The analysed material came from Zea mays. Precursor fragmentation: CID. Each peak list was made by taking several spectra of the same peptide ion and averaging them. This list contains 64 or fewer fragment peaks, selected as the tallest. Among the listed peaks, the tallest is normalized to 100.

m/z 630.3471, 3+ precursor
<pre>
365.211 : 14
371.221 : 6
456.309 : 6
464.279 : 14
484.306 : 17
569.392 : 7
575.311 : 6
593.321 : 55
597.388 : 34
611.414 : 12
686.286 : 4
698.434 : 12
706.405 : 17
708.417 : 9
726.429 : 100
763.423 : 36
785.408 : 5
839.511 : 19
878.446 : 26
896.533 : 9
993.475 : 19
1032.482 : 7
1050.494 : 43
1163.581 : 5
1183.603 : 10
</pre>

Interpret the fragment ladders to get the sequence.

Precursor m/z 630.3471, charge 3+, neutral mass 1888.019 Da.

y series (read from the C-terminus; start 19.018, water plus a proton):
y? 365.211: +346.193 = an open gap
y? 464.279: +99.068 = V
y? 593.321: +129.042 = E
y? 706.405: +113.084 = L/I
y? 763.423: +57.018 = G
y? 878.446: +115.023 = D
y? 993.475: +115.029 = D
y? 1050.494: +57.019 = G
y? 1163.581: +113.087 = L/I
Delta mass, final y ion to intact peptide (MH+): 725.45 = an open gap

b series, reading in from the N-terminus, initial value a proton (1.007):
b? 371.221: +370.214 = an open gap
b? 484.306: +113.085 = L/I
b? 597.388: +113.082 = L/I
b? 726.429: +129.041 = E
b? 839.511: +113.082 = L/I
b? 896.533: +57.022 = G
b? 1183.603: +287.070 = an open gap

From these steps alone: [370.214 Da]LLELGDDGLEV[346.193 Da]. L stands for leucine or isoleucine, which have the same mass.

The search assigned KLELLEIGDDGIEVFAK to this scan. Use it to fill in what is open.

Gap 370.214 -> KLE (370.222)
Gap 346.193 -> FAK (346.200)
Peptide mass: 1888.019 Da (calculated).

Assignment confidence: 99%
Ions assigned:
y3 365.211
b3 371.221
a4 456.309
y4 464.279
b4 484.306
a5 569.392
y5-H2O 575.311
y5 593.321
b5 597.388
a6 698.434
y6 706.405
b6-H2O 708.417
b6 726.429
y7 763.423
b7 839.511
y8 878.446
b8 896.533
y9 993.475
y10-H2O 1032.482
y10 1050.494
y11 1163.581
b11 1183.603